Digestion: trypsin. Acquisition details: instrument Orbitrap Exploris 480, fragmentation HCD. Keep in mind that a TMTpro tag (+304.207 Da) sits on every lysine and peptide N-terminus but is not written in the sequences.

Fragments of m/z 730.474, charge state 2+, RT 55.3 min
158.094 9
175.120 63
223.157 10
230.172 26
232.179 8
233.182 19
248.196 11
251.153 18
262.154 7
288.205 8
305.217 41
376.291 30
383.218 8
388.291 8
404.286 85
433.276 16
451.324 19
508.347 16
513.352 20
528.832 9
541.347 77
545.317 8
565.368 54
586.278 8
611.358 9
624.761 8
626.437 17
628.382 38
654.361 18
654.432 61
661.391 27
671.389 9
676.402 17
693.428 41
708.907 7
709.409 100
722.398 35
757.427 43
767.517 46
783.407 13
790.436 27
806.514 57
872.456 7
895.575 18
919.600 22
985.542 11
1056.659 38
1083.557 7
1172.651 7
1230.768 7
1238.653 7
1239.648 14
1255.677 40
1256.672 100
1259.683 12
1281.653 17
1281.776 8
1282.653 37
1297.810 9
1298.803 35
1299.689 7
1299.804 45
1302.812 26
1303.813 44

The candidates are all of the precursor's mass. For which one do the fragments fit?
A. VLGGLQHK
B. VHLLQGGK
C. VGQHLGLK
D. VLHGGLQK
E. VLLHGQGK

Answer: B
Per candidate, the matched b and y ions number 4 for A, 13 for B, 4 for C, 6 for D and 7 for E.

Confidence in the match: confident
Identified fragments: 404.29 (b(1)), 541.35 (b(2)), 654.43 (b(3)), 806.51 (y(5)), 565.37 (y(3)), 767.52 (b(4)), 305.22 (cleaved tag), 693.43 (y(4)), 1056.66 (y(7)), 376.29 (a(1)), 919.60 (y(6)), 513.35 (a(2)), 451.32 (y(1)), 895.58 (b(5)), 626.44 (a(3)), 676.40 (y(4)-NH3), 508.35 (y(2)), 528.83 (y(7)++)